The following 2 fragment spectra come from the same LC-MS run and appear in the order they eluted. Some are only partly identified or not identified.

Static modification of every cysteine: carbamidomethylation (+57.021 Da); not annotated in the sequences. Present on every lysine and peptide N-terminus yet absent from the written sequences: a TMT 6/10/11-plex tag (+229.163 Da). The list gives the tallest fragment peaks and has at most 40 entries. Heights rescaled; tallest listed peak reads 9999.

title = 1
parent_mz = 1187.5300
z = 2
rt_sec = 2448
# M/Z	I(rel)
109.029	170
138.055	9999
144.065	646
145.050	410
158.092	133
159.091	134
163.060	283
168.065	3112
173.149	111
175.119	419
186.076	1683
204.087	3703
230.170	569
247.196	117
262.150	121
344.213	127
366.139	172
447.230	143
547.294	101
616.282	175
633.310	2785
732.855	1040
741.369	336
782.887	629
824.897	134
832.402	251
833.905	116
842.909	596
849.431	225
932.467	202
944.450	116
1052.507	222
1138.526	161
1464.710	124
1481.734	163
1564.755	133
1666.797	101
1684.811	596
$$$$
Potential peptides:
#1 N(+892.32)FTAADWGQSR (very likely)
Peak annotations:
mz,ion
138.055,HexNAc fragment
144.065,HexNAc fragment
158.092,y1-NH3
159.091,immonium W
168.065,HexNAc-2H2O
175.119,y1
186.076,HexNAc-H2O
204.087,HexNAc
230.170,cleaved tag
262.150,y2
344.213,b1
366.139,HexHexNAc
447.230,y4
616.282,y5-NH3
633.310,y5
741.369,Y0++
832.402,b6-NH3
842.909,Y1++
849.431,b6
944.450,Y2++
1138.526,y10
1481.734,Y0
1684.811,Y1

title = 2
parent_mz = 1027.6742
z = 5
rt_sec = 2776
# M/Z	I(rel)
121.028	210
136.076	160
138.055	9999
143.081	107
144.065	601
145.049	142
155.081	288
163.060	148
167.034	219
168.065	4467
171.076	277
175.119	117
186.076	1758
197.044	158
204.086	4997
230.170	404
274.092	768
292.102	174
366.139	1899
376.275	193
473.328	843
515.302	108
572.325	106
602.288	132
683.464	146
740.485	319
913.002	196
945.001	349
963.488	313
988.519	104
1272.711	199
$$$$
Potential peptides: no peptide assigned

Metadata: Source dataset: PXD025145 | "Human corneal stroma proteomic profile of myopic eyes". This one is from Homo sapiens. Cross-sectional case-control study comparing the corneal stroma proteome of eyes with low versus high myopia, using lenticules removed during small incision lenticule extraction surgery. Nine eyes per group were pooled into three mixtures per group, labelled with TMT and analysed together in one multiplex split into fractions; key proteins were validated by PRM. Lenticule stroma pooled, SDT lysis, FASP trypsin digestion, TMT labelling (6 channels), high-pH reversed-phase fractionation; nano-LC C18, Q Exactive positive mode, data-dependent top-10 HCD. The sample: run type: fraction series; material: corneal stroma tissue (surgical lenticule); clinical group: myopia; tmt channels: low myopia (3 pools) and high myopia (3 pools); fraction: fraction 8. Protein digestion was performed with trypsin. The spectra come from Q Exactive, and fragmentation was by HCD.